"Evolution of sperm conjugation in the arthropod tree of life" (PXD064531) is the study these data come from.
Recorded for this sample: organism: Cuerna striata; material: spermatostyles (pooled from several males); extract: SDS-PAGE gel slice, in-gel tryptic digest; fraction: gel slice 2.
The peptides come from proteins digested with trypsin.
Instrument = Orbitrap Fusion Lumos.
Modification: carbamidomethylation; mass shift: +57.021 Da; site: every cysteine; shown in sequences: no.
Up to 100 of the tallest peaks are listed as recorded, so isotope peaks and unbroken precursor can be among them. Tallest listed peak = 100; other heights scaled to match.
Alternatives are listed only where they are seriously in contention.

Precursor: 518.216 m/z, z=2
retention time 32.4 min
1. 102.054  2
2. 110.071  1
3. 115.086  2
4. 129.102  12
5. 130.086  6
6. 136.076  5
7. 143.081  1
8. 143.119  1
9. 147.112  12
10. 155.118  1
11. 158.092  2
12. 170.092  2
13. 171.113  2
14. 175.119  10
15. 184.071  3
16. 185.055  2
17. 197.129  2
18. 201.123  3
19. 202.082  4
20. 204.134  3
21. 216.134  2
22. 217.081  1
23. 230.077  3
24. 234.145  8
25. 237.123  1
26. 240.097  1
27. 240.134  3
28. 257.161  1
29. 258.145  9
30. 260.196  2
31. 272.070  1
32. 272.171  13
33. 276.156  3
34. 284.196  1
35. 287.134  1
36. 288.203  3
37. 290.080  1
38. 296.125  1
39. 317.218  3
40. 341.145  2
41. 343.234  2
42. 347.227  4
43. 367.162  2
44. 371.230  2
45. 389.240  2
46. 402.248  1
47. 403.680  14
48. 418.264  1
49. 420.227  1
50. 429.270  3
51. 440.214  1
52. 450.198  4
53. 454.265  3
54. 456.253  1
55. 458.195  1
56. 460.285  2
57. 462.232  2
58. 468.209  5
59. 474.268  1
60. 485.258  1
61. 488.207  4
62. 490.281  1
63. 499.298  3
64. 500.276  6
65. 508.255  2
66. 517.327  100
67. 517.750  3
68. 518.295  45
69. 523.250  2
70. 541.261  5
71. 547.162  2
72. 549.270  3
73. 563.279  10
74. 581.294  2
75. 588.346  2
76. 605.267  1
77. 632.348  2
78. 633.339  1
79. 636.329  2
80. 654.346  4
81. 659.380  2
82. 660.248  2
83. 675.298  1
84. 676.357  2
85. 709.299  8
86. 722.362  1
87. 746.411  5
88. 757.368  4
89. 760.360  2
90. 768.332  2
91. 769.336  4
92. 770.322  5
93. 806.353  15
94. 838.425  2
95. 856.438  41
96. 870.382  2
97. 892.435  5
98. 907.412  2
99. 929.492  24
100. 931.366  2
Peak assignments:
* 147.112 = y1 +K
* 260.196 = y2 +I
* 420.227 = y3 +C
* 549.270 = y4 +E
* 709.299 = y5 +C
* 806.353 = y6 +P
* 403.680 = y6^2
* 230.077 = b2 +ND
* 129.102 = y1-H2O
* 130.086 = y1-NH3
* 202.082 = a2
* 102.054 = immonium E
Proposed peptides: {"NDPCECIK": "confident"}
Backbone bonds with an ion: 6 of 7; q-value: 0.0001; Observed mass: 1034.417 Da